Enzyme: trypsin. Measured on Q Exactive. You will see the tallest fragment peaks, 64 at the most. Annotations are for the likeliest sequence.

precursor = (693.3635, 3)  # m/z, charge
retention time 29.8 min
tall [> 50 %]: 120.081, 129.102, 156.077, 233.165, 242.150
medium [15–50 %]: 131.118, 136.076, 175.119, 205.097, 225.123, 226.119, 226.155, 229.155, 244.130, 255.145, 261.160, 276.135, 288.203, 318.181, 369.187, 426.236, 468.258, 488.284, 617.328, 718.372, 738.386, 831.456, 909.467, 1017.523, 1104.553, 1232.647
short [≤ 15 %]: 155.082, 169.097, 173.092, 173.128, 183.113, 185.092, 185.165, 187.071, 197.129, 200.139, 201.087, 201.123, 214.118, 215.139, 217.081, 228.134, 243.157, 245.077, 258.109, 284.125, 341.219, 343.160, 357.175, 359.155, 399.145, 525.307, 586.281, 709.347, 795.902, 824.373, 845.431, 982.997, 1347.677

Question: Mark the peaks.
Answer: [(175.119, "y1"), (288.203, "y2"), (617.328, "y5"), (718.372, "y6"), (831.456, "y7"), (1017.523, "y9"), (1104.553, "y10"), (1232.647, "y11"), (1347.677, "y12"), (738.386, "y13++"), (845.431, "y15++"), (909.467, "y17++"), (982.997, "y18++"), (261.160, "b2"), (318.181, "b3"), (488.284, "b5"), (795.902, "b15++"), (233.165, "a2"), (173.092, "internal-EA-CO"), (187.071, "internal-GE"), (197.129, "internal-LT-H2O"), (201.087, "internal-EA"), (205.097, "internal-FG"), (215.139, "internal-LT"), (228.134, "internal-GAV"), (244.130, "internal-DK"), (276.135, "internal-FGA"), (343.160, "internal-GAVD"), (359.155, "internal-DKD"), (120.081, "F immonium")]

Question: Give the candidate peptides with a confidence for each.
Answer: LFGAVDKDKSGELTEAELR
Est. probability: 99%

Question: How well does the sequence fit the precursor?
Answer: The deviation from the calculated m/z of 693.3637 is -0.2 ppm.

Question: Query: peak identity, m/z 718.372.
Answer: m/z 718.372: y6, the last 6 residues (TEAELR), charge 1+.

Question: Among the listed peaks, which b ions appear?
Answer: b2, b3, b5 and b15.

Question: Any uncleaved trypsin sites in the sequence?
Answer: After K7 and K9; 2 in total.